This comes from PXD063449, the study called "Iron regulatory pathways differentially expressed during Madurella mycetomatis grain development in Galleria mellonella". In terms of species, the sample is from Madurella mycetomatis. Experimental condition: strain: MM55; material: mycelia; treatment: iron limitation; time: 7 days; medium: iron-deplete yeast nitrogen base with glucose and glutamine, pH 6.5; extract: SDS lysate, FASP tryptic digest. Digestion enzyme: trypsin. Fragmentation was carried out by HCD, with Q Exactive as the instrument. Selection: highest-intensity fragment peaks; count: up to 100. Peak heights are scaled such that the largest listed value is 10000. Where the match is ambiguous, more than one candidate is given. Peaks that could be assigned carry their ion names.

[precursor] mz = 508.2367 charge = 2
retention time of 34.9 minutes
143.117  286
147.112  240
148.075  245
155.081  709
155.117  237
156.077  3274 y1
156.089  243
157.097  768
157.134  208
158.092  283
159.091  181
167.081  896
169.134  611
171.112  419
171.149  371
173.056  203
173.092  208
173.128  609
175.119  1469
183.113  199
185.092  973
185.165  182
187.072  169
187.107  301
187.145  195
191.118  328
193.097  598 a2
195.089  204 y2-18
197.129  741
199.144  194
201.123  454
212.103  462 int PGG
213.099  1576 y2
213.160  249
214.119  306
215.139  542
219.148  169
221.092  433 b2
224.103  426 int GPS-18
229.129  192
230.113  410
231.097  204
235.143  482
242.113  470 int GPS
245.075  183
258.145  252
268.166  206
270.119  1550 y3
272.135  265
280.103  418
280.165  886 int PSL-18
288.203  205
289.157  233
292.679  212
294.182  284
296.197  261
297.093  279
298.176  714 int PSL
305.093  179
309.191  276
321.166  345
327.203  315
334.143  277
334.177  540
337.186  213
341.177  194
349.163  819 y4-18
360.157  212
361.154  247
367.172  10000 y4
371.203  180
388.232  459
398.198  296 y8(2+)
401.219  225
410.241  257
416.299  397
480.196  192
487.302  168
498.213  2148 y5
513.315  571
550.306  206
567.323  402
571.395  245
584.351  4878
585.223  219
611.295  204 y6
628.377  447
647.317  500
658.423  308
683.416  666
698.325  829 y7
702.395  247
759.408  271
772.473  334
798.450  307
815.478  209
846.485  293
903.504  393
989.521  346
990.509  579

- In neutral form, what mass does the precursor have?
  Computed: 1014.459 Da. Method: (m/z − 1.00728) × 2.

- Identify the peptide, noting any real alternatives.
  YGPSLMPGGH, probability 99%

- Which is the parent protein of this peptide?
  6-phosphogluconate dehydrogenase, decarboxylating (MMYC01_202866, A0A175W9A6), residues 166 to 175.

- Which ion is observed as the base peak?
  The signal at m/z 367.172 is annotated y4: the last 4 residues (PGGH), charge 1+.

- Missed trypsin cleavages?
  No missed sites.

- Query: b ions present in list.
  b2.